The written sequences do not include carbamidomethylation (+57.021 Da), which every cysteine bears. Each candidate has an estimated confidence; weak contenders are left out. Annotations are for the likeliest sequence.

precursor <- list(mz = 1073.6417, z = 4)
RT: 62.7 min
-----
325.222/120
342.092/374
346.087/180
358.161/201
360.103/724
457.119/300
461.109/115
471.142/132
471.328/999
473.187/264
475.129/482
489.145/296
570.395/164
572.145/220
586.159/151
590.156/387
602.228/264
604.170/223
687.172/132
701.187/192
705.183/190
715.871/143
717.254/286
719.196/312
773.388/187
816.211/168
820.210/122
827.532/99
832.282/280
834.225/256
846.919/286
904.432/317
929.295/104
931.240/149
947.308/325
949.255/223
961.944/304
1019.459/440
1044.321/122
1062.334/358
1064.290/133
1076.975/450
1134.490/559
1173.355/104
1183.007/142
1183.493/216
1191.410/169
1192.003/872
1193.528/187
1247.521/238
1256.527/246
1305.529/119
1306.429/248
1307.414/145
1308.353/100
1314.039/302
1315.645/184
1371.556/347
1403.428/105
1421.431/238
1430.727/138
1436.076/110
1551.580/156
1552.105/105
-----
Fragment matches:
471.328: y4
570.395: y5
827.532: y7
1430.727: y12
715.871: y12²⁺
773.388: y13²⁺
846.919: y14²⁺
904.432: y15²⁺
961.944: y16²⁺
1019.459: y17²⁺
1076.975: y18²⁺
1134.490: y19²⁺
1192.003: y20²⁺
1256.527: y21²⁺
1314.039: y22²⁺
1371.556: y23²⁺
1436.076: y24²⁺
358.161: b3
473.187: b4
602.228: b5
717.254: b6
832.282: b7
947.308: b8
1062.334: b9
1421.431: b12
1183.007: y20-H2O²⁺
1183.493: y20-NH3²⁺
1247.521: y21-H2O²⁺
1305.529: y22-NH3²⁺
929.295: b8-H2O
1044.321: b9-H2O
1173.355: b10-H2O
1403.428: b12-H2O
325.222: internal KVP
342.092: internal DED-H2O
346.087: internal DDD
360.103: internal DED
475.129: internal DEDD
489.145: internal DEDE
Candidate sequences: {"IDEDEDDDDEDDEDDEDDDDDDFDDEETEEKVPVKK": "99%"}
Mods: none; Theoretical neutral mass: 4290.5535 Da; Precursor error: -3.7 ppm; Intensity explained: 71%; Backbone bonds with an ion: 23 of 35

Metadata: Biological source: Cricetulus griseus. The digesting enzyme was trypsin. Note that the data were acquired on Orbitrap Eclipse with HCD fragmentation.